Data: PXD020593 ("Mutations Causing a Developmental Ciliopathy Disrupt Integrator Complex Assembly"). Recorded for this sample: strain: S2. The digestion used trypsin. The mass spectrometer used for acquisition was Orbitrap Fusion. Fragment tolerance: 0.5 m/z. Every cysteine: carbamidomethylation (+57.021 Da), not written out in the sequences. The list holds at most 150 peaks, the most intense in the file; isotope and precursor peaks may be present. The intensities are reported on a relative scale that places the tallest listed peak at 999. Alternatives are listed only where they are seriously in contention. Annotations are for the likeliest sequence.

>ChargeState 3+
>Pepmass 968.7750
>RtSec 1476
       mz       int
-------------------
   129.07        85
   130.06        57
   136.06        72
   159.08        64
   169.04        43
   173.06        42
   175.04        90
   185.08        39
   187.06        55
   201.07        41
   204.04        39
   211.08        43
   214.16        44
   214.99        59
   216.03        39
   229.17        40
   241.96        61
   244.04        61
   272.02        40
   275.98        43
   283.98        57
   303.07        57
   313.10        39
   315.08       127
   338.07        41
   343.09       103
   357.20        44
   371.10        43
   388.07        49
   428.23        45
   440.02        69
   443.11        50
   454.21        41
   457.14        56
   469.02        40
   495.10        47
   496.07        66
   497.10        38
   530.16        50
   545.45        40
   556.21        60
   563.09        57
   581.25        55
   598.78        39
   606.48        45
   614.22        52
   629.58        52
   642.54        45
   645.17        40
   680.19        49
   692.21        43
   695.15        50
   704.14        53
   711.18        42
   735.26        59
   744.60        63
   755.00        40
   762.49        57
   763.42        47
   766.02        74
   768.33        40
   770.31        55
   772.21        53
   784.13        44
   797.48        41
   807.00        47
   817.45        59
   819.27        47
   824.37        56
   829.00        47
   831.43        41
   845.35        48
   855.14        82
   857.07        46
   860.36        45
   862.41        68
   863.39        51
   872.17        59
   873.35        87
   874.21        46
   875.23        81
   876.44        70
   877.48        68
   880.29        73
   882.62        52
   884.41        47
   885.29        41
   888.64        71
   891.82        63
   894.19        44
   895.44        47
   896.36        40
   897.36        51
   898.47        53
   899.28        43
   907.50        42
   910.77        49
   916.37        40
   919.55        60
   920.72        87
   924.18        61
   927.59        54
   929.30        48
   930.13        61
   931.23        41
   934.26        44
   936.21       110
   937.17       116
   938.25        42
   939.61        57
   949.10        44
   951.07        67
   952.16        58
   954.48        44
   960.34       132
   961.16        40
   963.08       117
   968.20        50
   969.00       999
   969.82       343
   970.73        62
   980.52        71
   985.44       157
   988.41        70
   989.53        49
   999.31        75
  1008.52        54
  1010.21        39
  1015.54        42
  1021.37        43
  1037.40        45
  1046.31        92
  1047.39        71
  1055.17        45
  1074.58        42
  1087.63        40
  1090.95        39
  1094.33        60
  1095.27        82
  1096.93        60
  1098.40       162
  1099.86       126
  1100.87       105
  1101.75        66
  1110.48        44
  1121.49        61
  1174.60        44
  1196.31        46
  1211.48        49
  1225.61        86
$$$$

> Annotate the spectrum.
175.04 is y1 | 187.06 is a2 | 214.99 is b2 | 303.07 is y2 | 315.08 is a3 | 343.09 is b3 | 563.09 is y4 | 735.26 is y6 | 755.00 is y13^2 | 880.29 is y15^2 | 937.17 is y16^2 | 963.08 is precursor-H2O^3 | 980.52 is y17^2 | 1046.31 is y18^2 | 1074.58 is y9 | 1110.48 is y19^2 | 1174.60 is y20^2

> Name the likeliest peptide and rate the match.
1. VDQLTQEMSIHNFTVSAMHGDMEQR (confidence 0.99)

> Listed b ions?
b2 and b3.